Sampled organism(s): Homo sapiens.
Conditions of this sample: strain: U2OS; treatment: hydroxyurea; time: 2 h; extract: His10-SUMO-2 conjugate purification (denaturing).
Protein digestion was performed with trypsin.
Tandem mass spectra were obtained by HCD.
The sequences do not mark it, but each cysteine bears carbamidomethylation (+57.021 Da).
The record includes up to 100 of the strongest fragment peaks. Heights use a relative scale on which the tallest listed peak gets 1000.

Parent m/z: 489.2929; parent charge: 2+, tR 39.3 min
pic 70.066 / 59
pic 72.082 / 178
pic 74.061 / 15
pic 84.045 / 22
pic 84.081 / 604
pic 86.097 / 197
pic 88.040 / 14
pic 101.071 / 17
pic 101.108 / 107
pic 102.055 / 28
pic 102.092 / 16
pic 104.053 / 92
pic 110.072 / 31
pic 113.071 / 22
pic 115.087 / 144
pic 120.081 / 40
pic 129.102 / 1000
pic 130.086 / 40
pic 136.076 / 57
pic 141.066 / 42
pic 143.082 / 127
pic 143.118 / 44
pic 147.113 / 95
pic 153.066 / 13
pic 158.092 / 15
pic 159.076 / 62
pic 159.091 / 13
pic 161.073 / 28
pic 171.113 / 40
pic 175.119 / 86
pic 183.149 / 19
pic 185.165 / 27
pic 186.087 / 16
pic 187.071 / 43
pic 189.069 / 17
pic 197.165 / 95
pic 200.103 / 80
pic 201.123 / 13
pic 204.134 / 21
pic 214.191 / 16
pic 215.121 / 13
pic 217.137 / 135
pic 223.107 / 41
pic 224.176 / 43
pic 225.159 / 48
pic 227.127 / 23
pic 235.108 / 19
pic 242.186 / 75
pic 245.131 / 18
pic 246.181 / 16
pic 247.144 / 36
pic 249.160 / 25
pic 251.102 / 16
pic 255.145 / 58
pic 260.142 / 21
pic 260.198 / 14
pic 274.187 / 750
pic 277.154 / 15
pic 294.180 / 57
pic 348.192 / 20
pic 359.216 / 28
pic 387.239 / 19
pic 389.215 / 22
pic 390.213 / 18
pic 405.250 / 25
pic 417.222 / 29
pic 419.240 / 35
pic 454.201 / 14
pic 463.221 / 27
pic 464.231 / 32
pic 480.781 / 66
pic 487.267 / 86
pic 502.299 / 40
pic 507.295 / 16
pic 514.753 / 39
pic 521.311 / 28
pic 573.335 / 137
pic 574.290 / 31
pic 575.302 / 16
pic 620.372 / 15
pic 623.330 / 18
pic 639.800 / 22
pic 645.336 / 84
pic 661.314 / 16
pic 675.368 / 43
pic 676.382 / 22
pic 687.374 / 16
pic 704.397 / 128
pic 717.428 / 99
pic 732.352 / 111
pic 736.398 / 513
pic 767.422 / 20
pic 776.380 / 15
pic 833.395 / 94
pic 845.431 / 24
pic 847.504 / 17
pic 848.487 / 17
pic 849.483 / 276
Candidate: KLYALDVR, 99%
Monoisotopic mass: 976.5706 Da
Precursor mass error: +0.7 ppm
Share of listed intensity explained: 48%
Cleavages seen: 7 of 7
Protein's organism: Homo sapiens
Neutral mass: 976.571 Da
Residues whose order the peaks leave open: none
Fragment ions:
274.187  y2
84.081  immonium K-NH3
736.398  y6
849.483  y7
86.097  immonium L/I
72.082  immonium V
573.335  y5
704.397  b6
101.108  a1
175.119  y1
242.186  b2
480.781  prec-NH3^2
136.076  immonium Y
225.159  b2-NH3
224.176  b2-H2O
502.299  y4
463.221  internal YALD
405.250  b3
389.215  y3
348.192  internal LYA
387.239  b3-H2O
687.374  b6-NH3
214.191  a2
158.092  y1-NH3
88.040  immonium D